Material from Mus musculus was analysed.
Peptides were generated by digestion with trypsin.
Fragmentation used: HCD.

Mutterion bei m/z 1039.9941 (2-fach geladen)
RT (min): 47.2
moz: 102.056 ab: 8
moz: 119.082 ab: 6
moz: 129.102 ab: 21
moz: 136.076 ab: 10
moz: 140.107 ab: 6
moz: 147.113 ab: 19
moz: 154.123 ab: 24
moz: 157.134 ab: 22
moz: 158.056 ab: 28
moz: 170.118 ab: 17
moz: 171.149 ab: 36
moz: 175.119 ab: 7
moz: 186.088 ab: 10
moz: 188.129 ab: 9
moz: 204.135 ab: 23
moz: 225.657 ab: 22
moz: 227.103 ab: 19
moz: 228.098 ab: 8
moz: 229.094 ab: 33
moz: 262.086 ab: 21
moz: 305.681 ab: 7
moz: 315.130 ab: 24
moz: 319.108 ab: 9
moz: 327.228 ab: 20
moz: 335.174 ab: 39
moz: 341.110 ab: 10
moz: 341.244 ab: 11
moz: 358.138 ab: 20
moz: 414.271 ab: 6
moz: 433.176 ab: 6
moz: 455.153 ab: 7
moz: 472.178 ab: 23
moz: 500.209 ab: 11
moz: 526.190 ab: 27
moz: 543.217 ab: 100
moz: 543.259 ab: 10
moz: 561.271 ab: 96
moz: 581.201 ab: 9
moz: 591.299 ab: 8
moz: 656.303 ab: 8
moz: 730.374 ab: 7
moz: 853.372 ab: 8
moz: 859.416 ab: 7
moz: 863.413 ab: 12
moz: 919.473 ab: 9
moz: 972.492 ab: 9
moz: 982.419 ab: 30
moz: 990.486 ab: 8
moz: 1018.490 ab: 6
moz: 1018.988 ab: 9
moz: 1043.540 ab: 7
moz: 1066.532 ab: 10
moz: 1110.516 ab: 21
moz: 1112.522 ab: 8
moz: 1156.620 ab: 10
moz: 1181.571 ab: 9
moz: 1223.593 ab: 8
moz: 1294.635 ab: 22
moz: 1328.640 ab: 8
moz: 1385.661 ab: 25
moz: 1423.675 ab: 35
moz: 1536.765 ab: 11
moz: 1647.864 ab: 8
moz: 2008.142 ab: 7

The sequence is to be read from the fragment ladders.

The precursor ion (m/z 1039.9941, charge 2+) has a neutral mass of 2077.974 Da.

y ions: C-terminus first, starting mass water plus a proton (19.018):
y1 147.113: +128.095 = K
y2 204.135: +57.022 = G
y3 335.174: +131.039 = M
y5 561.271: +226.097 = a gap, perhaps E + P
y7 853.372: +292.101 = a gap, perhaps E + Y
y8 982.419: +129.047 = E
y9 1110.516: +128.097 = K
y10 1223.593: +113.077 = L/I
y11 1294.635: +71.042 = A
y12 1423.675: +129.040 = E
y13 1536.765: +113.090 = L/I
Remainder from the last y ion to MH+: 542.22 = a stretch that the mass alone does not identify

Series: b; read from: N-terminus; start: a proton (1.007):
b1 158.056: +157.049 = N with the terminal +43.01
b2 229.094: +71.038 = A
b3 358.138: +129.044 = E
b4 472.178: +114.040 = N
b5 543.217: +71.039 = A
b6 656.303: +113.086 = L/I

Putting the steps together: [Carbamyl]-NAENALEALKE<gap 292.101><gap 226.097>MGK. This is not a full sequence. L is written for L/I.

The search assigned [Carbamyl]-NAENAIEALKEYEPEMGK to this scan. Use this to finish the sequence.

292.101 Da is YE, whose residues add up to 292.106.
226.097 Da is PE, whose residues add up to 226.095.
Peptide mass: 2077.963 Da (calculated).

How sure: 0.90
Fragment matches:
147.113 y1
204.135 y2
335.174 y3
561.271 y5
853.372 y7
982.419 y8
1110.516 y9
1223.593 y10
1294.635 y11
1423.675 y12
1536.765 y13
158.056 b1
229.094 b2
358.138 b3
472.178 b4
543.217 b5
656.303 b6
129.102 y1-H2O
543.259 y5-H2O
341.110 b3-NH3
455.153 b4-NH3
526.190 b5-NH3
186.088 internal-NA
227.103 internal-EP
315.130 internal-AEN
102.056 imm. E
136.076 imm. Y